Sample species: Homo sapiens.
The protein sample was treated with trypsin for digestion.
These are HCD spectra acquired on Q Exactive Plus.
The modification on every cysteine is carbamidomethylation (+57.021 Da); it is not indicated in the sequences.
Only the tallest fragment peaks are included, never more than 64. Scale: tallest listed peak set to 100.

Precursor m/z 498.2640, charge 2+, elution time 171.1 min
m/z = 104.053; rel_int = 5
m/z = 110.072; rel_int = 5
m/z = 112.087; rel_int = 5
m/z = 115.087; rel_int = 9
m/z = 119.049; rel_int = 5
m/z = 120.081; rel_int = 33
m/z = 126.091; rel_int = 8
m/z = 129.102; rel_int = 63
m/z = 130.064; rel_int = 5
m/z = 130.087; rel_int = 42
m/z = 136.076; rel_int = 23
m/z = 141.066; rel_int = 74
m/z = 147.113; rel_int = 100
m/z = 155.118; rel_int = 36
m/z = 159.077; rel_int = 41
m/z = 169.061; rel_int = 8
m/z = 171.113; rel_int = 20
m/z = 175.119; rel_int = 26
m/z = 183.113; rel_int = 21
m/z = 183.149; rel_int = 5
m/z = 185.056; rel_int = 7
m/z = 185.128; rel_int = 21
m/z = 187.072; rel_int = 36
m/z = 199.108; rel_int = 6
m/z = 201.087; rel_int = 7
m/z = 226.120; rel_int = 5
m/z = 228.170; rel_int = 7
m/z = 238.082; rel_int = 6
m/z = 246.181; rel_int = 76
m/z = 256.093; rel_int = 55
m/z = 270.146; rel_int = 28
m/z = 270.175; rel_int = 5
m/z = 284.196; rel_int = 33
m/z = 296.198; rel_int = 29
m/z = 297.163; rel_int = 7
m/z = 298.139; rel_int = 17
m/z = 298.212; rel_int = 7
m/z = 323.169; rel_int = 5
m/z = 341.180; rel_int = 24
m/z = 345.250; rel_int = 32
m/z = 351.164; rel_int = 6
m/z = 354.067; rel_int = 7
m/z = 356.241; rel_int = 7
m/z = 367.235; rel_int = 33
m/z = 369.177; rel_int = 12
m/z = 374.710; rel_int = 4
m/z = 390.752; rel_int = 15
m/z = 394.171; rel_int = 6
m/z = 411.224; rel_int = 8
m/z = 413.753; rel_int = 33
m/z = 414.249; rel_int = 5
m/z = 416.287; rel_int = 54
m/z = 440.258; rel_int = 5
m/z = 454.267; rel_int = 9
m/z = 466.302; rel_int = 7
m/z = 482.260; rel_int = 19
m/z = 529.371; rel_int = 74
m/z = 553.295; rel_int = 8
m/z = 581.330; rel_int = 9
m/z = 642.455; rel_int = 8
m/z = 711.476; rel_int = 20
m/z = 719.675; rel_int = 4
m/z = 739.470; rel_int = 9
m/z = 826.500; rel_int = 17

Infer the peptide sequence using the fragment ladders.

Precursor at m/z 498.2640 and 2+, hence neutral mass 994.513 Da.

The y ladder begins at 19.018 (water plus a proton) and is read from the C-terminus:
y1 147.113: +128.095 = K
y2 246.181: +99.068 = V
y3 345.250: +99.069 = V
y4 416.287: +71.037 = A
y5 529.371: +113.084 = L/I
y6 642.455: +113.084 = L/I
MH+ exceeds the last y ion by 353.07, corresponding to a gap (residues unknown)

With a proton (1.007) as the starting point, the b ladder from the N-terminus reads:
b? 187.072: +186.065 = possibly W, or A + D, or E + G (order not shown)
b? 354.067: +166.995 = S(+79.97)

From these steps alone: <gap 186.065>S[Phospho]LLAVVK. L is written for L/I.

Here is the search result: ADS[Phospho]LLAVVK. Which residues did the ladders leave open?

- AD: calculated 186.064, observed 186.065
Calculated mass 994.510 Da; observed 994.513 Da.

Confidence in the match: almost certain
Assignments:
y(1)-H2O: 129.102
y(1)-NH3: 130.087
y(1): 147.113
a(2): 159.077
b(2)-H2O: 169.061
AV internal: 171.113
LA internal: 185.128
b(2): 187.072
y(2)-H2O: 228.170
y(2): 246.181
b(3)-H3PO4: 256.093
LAV internal: 284.196
LLA internal: 298.212
y(3): 345.250
b(3): 354.067
y(7)-H3PO4++: 356.241
b(4)-H3PO4: 369.177
S[Phospho]LL internal: 394.171
y(8)-H3PO4++: 413.753
y(4): 416.287
b(5)-H3PO4: 482.260
y(5): 529.371
b(6)-H3PO4: 553.295
y(6): 642.455
y(7)-H3PO4: 711.476
y(8)-H3PO4: 826.500